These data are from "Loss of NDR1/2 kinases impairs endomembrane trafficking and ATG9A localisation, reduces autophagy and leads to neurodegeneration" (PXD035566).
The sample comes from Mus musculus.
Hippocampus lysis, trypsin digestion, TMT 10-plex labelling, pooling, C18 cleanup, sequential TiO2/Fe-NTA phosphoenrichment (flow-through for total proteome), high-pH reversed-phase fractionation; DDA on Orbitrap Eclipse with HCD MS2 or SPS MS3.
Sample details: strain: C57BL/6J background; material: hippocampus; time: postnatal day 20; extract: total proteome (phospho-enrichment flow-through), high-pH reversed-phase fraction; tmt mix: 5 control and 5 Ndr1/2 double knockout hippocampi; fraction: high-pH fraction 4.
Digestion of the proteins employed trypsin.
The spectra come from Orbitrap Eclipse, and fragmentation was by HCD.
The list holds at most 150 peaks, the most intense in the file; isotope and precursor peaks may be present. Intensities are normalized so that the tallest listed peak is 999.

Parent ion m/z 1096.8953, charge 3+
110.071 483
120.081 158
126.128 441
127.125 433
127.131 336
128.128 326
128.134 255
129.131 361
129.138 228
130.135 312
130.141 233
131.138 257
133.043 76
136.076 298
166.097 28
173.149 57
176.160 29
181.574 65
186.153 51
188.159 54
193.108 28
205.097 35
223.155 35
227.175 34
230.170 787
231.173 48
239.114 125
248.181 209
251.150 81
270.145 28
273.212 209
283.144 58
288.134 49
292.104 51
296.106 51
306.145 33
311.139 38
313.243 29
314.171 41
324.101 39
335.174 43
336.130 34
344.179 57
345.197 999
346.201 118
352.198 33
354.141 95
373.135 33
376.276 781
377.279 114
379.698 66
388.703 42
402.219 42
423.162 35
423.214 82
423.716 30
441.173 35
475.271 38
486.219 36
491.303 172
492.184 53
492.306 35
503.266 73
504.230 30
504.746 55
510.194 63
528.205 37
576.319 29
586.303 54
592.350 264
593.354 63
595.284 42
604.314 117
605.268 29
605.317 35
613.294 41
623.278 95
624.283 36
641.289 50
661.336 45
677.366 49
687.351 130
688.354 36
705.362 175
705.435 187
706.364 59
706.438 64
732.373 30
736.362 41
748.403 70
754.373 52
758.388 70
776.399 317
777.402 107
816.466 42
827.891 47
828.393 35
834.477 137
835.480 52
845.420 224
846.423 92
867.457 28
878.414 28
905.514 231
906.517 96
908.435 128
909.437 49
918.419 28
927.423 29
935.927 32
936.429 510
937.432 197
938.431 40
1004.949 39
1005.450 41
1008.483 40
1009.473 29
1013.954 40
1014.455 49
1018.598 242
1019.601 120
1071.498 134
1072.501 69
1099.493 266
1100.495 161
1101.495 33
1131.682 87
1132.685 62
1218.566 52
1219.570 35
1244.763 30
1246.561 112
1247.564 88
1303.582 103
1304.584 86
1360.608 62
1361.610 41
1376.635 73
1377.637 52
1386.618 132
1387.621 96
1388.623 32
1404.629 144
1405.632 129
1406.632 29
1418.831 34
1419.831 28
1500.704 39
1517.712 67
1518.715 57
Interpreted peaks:
345.197  b1
230.170  cleaved tag
376.276  y1
936.429  b7
110.071  imm H
126.128  reporter ion
127.125  reporter ion
129.131  reporter ion
127.131  reporter ion
128.128  reporter ion
776.399  b6
130.135  reporter ion
136.076  imm Y
1099.493  b8
592.350  y3
131.138  reporter ion
128.134  reporter ion
1018.598  y7
130.141  reporter ion
905.514  y6
129.138  reporter ion
937.432  b7 13C
705.435  y4
705.362  b5
491.303  y2
1100.495  b8 13C
120.081  imm F
1404.629  b11
834.477  y5
1071.498  a8
1386.618  b11-H2O
687.351  b5-H2O
1405.632  b11 13C
908.435  a7
239.114  internal HT
1019.601  y7 13C
346.201  b1 13C
604.314  b4
377.279  y1 13C
1246.561  b9
777.402  b6 13C
1303.582  b10
906.517  y6 13C
1387.621  b11-H2O 13C
354.141  internal HTD
1247.564  b9 13C
1131.682  y8
1304.584  b10 13C
251.150  internal IH
133.043  imm C(cam)
503.266  b3
1376.635  a11
748.403  a6
758.388  b6-H2O
1072.501  a8 13C
1517.712  b12
706.438  y4 13C
593.354  y3 13C
1132.685  y8 13C
706.364  b5 13C
283.144  internal YF-CO
1518.715  b12 13C
344.179  internal EIT
586.303  b4-H2O
835.480  y5 13C
1377.637  a11 13C
1218.566  a9
296.106  internal C(cam)Y-CO
288.134  internal FGT-H2O
677.366  a5
909.437  a7 13C
1014.455  b17-H2O++ 13C
231.173  cleaved tag 13C
827.891  b13++
816.466  y5-H2O
402.219  b2
314.171  internal LAE
1013.954  b17-H2O++
938.431  b7 13C2
324.101  internal C(cam)Y
475.271  a3
311.139  internal YF
688.354  b5-H2O 13C
1219.570  a9 13C
441.173  internal HTDS
223.155  internal IH-CO
492.306  y2 13C
828.393  b13++ 13C
605.317  b4 13C
205.097  internal FG
336.130  internal HTD-H2O
227.175  internal LI
1418.831  y11
1101.495  b8 13C2
306.145  internal FGT
352.198  internal TIH
1388.623  b11-H2O 13C2
935.927  b15++
1244.763  y9
576.319  a4
1406.632  b11 13C2
927.423  b15-NH3++
918.419  b7-H2O
878.414  b14++
1419.831  y11 13C
Proposed sequence: (tmt)-N(deam)GTTTAC(cam)YFGTIHTDSSLILAEITDK(tmt), 99%
Modifications: a TMT 6/10/11-plex tag on the N-terminus, deamidation on N1, carbamidomethylation on C7 and a TMT 6/10/11-plex tag on K26
Chemical formula: C138[13C]8H232N32[15N]2O49S
Backbone bonds with an ion: 24 of 25
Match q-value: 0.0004
Order not shown by the fragments: none